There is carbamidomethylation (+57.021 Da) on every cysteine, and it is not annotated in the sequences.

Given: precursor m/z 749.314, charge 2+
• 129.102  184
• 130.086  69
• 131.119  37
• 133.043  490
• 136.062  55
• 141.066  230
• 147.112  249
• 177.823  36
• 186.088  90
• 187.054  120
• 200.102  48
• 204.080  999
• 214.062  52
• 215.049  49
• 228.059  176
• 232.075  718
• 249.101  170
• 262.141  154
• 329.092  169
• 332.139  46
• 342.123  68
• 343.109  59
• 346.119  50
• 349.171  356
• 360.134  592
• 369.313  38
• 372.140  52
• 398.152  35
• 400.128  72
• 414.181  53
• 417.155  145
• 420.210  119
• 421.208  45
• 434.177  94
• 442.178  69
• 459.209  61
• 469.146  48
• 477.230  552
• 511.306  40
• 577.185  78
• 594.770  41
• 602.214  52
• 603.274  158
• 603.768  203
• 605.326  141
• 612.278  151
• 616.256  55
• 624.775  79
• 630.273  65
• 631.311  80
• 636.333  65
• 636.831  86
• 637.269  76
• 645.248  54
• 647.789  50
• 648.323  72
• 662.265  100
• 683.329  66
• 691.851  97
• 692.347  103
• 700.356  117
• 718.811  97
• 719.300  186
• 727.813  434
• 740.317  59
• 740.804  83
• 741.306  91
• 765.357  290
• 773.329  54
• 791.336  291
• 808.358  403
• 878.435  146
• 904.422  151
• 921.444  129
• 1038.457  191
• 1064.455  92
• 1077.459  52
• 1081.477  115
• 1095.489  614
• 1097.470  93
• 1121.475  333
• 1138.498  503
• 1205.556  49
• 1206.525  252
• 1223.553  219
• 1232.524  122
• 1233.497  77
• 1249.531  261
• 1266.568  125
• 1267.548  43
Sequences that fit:
* CAQGCICK(carb)GASDK, probability 90%
Molecular formula: C56H96N20O22S3
Monoisotopic mass: 1496.6170 Da
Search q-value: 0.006
Protein: Metallothionein-2 (MT2A, P02795)
Location: 44-56
Order taken from the database: C1-A2
Peak identities: y_1-H2O = 129.102 | y_1-NH3 = 130.086 | a_1 = 133.043 | y_1 = 147.112 | int QG = 186.088 | int AQ = 200.102 | a_2 = 204.080 | b_2-H2O = 214.062 | b_2 = 232.075 | y_2 = 262.141 | a_3 = 332.139 | b_3-H2O = 342.123 | b_3-NH3 = 343.109 | int QGC = 346.119 | y_3 = 349.171 | b_3 = 360.134 | b_4-NH3 = 400.128 | b_4 = 417.155 | y_4 = 420.210 | y_5 = 477.230 | b_5 = 577.185 | y_11-H2O++ = 624.775 | y_6-NH3 = 631.311 | y_6 = 648.323 | p-H2O++ = 740.317 | p-NH3++ = 740.804 | p-NH3++ isotope = 741.306 | y_7-NH3 = 791.336 | y_7 = 808.358 | y_8-NH3 = 904.422 | y_8 = 921.444 | y_9-NH3 = 1064.455 | y_9 = 1081.477 | y_10-NH3 = 1121.475 | y_10 = 1138.498 | y_11-NH3 = 1249.531 | y_11 = 1266.568

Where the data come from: Material from Homo sapiens was analysed. Sample conditions: strain: MDA-MB-231; material: cells; health: breast adenocarcinoma; medium: DMEM with 10% fetal bovine serum; extract: perchloric acid extraction (5%). The digestion used trypsin. Note that the data were acquired on Orbitrap Exploris 240 with HCD fragmentation.